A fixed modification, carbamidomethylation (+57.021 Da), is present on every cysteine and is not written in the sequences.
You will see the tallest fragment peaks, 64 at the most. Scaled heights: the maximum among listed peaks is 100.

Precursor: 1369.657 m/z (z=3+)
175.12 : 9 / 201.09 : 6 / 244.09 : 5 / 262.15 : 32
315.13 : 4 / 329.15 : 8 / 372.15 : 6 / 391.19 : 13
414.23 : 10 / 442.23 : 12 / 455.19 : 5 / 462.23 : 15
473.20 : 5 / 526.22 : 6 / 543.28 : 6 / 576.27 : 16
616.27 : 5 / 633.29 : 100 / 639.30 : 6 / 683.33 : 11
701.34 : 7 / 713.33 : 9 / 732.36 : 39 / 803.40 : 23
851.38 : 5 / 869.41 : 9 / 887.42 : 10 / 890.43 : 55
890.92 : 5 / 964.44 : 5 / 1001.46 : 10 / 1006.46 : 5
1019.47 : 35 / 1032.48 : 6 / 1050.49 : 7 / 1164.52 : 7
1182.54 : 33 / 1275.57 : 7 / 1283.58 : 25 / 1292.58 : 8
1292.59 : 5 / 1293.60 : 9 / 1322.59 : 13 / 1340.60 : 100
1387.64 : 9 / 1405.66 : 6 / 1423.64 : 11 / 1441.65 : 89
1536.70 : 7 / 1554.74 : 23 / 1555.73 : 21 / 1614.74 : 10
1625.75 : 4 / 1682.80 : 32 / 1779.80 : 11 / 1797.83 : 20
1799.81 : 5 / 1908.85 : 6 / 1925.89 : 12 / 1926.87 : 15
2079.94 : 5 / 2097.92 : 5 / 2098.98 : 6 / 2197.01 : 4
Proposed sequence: no reliable match

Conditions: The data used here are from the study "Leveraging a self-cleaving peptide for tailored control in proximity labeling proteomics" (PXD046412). The origin of the sample is Homo sapiens. Recorded for this sample: material: cells; extract: streptavidin pull-down of biotinylated proteins. Enzyme used for proteolysis: trypsin. The instrument was Q Exactive HF. Fragment tolerance: 0.5 m/z.